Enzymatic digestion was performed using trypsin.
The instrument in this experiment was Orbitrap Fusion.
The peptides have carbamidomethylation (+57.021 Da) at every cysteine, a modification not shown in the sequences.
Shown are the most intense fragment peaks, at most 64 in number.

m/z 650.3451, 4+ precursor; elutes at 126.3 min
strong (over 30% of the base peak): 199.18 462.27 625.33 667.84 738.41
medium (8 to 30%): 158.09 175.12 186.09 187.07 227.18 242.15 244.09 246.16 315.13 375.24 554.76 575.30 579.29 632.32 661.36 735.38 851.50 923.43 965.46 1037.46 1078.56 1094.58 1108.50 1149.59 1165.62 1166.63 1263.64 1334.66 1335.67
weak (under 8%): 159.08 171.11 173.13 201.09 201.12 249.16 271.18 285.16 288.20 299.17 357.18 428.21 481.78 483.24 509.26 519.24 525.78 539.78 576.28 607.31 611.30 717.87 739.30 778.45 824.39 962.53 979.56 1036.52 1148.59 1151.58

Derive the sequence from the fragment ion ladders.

Precursor: m/z 650.3451; charge: 4+; neutral mass: 2597.351 Da.

Reading the y ions from the C-terminus, with water plus a proton (19.018) as the start:
y1 175.12: +156.10 = R
y2 288.20: +113.08 = L/I
y3 375.24: +87.04 = S
y4 462.27: +87.03 = S
y5 625.33: +163.06 = Y
y6 738.41: +113.08 = L/I
y7 851.50: +113.09 = L/I
y8 979.56: +128.06 = Q
y9 1094.58: +115.02 = D
y10 1165.62: +71.04 = A
Subtracting the last y ion from MH+: 1432.74 = residues left unassigned

b series, read from the N-terminus, beginning at a proton (1.007):
b2 227.18: +226.17 = tentatively L/I + L/I
b 965.46: +738.28 = residues left unassigned
b 1078.56: +113.10 = L/I
b 1149.59: +71.03 = A
b 1263.64: +114.05 = N
b 1334.66: +71.02 = A

From b 1334.66, y 1165.62 and the neutral mass: 99.09 = V

These singly charged ions give only part of the sequence: [226.17][738.28]LANAVADQLLYSSLR. L is written for L/I.

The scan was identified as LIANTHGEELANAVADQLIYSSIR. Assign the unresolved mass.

Gap 226.17 -> LI (226.168)
Gap 738.28 -> ANTHGEE (738.293)
The whole peptide comes to 2597.345 Da, against 2597.351 measured.

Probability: 99%
Ions assigned: 175.12 is y1 +R; 288.20 is y2 +I; 375.24 is y3 +S; 462.27 is y4 +S; 625.33 is y5 +Y; 738.41 is y6 +I; 851.50 is y7 +L; 979.56 is y8 +Q; 1094.58 is y9 +D; 1165.62 is y10 +A; 227.18 is b2 +LI; 965.46 is b9; 483.24 is b9^2+; 1078.56 is b10 +L; 539.78 is b10^2+; 1149.59 is b11 +A; 575.30 is b11^2+; 1263.64 is b12 +N; 632.32 is b12^2+; 1334.66 is b13 +A; 667.84 is b13^2+; 158.09 is y1-NH3; 271.18 is y2-NH3; 607.31 is y5-H2O; 962.53 is y8-NH3; 1148.59 is y10-NH3; 199.18 is a2; 159.08 is int. GE-CO; 171.11 is int. AV; 173.13 is int. SI-CO; 186.09 is int. AN; 187.07 is int. GE; 201.12 is int. SI; 242.15 is int. QL; 244.09 is int. DQ; 285.16 is int. NAV; 299.17 is int. IAN; 315.13 is int. ADQ; 357.18 is int. DQL; 428.21 is int. ELAN; 1335.67 is b13 iso1